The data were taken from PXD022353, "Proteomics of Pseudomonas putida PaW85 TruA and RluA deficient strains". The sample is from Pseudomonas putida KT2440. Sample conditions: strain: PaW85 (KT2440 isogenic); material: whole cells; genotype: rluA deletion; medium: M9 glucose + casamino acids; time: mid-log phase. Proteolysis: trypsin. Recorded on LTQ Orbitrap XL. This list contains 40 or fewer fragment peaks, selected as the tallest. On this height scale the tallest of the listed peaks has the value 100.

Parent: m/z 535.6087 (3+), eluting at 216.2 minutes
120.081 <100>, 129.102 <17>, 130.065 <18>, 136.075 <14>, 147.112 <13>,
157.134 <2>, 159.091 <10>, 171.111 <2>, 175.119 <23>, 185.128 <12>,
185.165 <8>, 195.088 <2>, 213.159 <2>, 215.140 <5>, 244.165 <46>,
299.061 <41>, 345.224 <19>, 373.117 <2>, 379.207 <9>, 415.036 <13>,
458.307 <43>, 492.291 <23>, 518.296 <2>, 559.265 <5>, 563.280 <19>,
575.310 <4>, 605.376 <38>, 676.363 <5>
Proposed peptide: IVWC(+57.02)LEQLGFDPK
Chance of being right: 99%
Chemical formula: C75H113N17O20S | Precursor error: -1.6 ppm | Explained intensity: 46% | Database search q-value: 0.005 | Source protein: Carbamoyltransferase (PP_4944, Q88D83) | Neutral mass: 1603.804 Da
Explained peaks: 147.112 [y1], 244.165 [y2], 563.280 [y5], 676.363 [y6], 213.159 [b2], 559.265 [b4], 129.102 [y1-H2O], 185.165 [a2], 171.111 [internal LG], 120.081 [Imm-F], 159.091 [Imm-W]